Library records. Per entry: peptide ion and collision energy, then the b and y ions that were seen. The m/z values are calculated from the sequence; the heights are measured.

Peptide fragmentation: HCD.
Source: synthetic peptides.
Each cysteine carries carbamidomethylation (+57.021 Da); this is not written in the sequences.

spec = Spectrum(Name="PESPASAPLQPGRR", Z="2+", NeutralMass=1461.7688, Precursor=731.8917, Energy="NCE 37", peak_list=[(175.119, 0.47, "y1"), (227.103, 0.42, "b2"), (314.135, 0.43, "b3"), (411.187, 0.02, "b4"), (412.248, 0.09, "y7^2+"), (485.294, 0.16, "y4"), (491.283, 0.03, "y9^2+"), (575.328, 0.48, "y11^2+"), (613.353, 0.03, "y5"), (618.844, 1.00, "y12^2+"), (640.294, 0.09, "b7"), (683.365, 0.15, "y13^2+"), (823.490, 0.27, "y7"), (894.527, 0.07, "y8"), (981.559, 0.07, "y9"), (1052.596, 0.07, "y10"), (1149.649, 0.13, "y11"), (1236.681, 0.04, "y12"), (1288.664, 0.10, "b13")])

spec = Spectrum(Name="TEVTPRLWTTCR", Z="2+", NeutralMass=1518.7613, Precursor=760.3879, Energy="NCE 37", peak_list=[(175.119, 0.41, "y1"), (231.098, 1.00, "b2"), (330.166, 0.23, "b3"), (335.150, 0.03, "y2"), (431.214, 0.09, "b4"), (436.197, 0.08, "y3"), (537.245, 0.12, "y4"), (545.285, 0.23, "y8^2+"), (595.809, 0.03, "y9^2+"), (645.343, 0.44, "y10^2+"), (684.367, 0.11, "b6"), (709.864, 0.03, "y11^2+"), (723.324, 0.19, "y5"), (836.408, 0.22, "y6"), (983.531, 0.07, "b8"), (1084.579, 0.04, "b9"), (1185.626, 0.07, "b10")])

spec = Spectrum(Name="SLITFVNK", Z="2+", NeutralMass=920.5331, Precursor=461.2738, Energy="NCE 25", peak_list=[(147.113, 0.03, "y1"), (201.123, 1.00, "b2"), (261.156, 0.19, "y2"), (314.207, 0.11, "b3"), (360.224, 0.12, "y3"), (361.216, 0.17, "y6^2+"), (415.255, 0.04, "b4"), (417.758, 0.02, "y7^2+"), (507.293, 0.21, "y4"), (608.340, 0.73, "y5"), (721.424, 0.95, "y6")])

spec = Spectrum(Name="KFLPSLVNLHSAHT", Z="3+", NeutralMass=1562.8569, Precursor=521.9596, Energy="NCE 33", peak_list=[(120.066, 0.18, "y1"), (257.124, 0.22, "y2"), (276.171, 0.15, "b2"), (276.630, 0.07, "y5^2+"), (328.162, 0.09, "y3"), (333.172, 0.03, "y6^2+"), (389.255, 0.31, "b3"), (390.193, 0.07, "y7^2+"), (415.194, 0.24, "y4"), (439.728, 0.10, "y8^2+"), (496.270, 0.08, "y9^2+"), (539.786, 0.16, "y10^2+"), (552.253, 0.40, "y5"), (573.340, 0.13, "b5"), (575.343, 0.05, "b10^2+"), (588.312, 1.00, "y11^2+"), (618.859, 0.05, "b11^2+"), (644.854, 0.17, "y12^2+"), (665.337, 0.21, "y6"), (686.424, 0.31, "b6"), (779.379, 0.41, "y7"), (785.492, 0.09, "b7"), (878.448, 0.22, "y8"), (899.535, 0.10, "b8"), (991.532, 0.09, "y9"), (1012.619, 0.06, "b9"), (1078.564, 0.13, "y10"), (1175.617, 0.13, "y11")])

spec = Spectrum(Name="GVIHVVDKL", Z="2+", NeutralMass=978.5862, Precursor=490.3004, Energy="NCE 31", peak_list=[(132.102, 0.26, "y1"), (157.097, 0.36, "b2"), (260.197, 0.34, "y2"), (355.713, 1.00, "y6^2+"), (375.224, 0.17, "y3"), (407.240, 0.64, "b4"), (412.255, 0.40, "y7^2+"), (474.292, 0.29, "y4"), (506.309, 0.77, "b5"), (573.361, 0.40, "y5"), (605.377, 0.42, "b6"), (710.420, 0.74, "y6"), (720.404, 0.57, "b7"), (823.504, 0.31, "y7")])

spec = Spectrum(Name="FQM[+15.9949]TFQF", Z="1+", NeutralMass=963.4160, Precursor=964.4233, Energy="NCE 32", peak_list=[(166.086, 0.05, "y1"), (276.134, 1.00, "b2"), (294.145, 0.09, "y2"), (423.170, 0.32, "b3"), (441.213, 0.06, "y3"), (524.217, 0.30, "b4"), (671.286, 0.11, "b5")])